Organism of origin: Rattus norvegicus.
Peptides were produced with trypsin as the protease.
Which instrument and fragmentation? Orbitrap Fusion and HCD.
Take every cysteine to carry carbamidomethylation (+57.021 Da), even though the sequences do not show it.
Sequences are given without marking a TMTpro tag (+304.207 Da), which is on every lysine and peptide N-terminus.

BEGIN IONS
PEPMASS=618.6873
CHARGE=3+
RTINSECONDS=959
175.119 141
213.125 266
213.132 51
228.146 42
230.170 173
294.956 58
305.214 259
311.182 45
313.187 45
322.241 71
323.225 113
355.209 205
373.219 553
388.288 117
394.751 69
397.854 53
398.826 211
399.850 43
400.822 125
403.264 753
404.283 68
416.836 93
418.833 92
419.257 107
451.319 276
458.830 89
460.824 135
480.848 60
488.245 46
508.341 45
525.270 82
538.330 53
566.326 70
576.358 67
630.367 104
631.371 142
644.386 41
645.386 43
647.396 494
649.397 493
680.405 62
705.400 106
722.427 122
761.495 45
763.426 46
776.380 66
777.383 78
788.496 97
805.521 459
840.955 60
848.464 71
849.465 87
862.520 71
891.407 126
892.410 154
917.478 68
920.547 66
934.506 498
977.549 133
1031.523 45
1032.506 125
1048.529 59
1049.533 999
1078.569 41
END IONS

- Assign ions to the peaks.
  * 451.319 = y1+ +K
* 805.521 = y4+ +PTR
* 403.264 = y4++
* 920.547 = y5+ +D
* 419.257 = b1+ +N
* 566.326 = b2+ +F
* 722.427 = b3+ +R
* 934.506 = b5+ +PD
* 1049.533 = b6+ +D
* 525.270 = b6++
* 788.496 = y4-NH3+
* 394.751 = y4-NH3++
* 705.400 = b3-NH3+
* 917.478 = b5-NH3+
* 1031.523 = b6-H2O+
* 1032.506 = b6-NH3+
* 538.330 = a2+
* 355.209 = int(PTR)
* 305.214 = tag ion

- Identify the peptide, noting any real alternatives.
  NFRPDDPTRK [near certain, 99%]

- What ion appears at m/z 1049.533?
  The annotation at m/z 1049.533 is b6+, which stands for the first 6 residues (NFRPDD), charge 1+.

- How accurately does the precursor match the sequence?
  Error in ppm: -0.2 (calculated m/z 618.6874).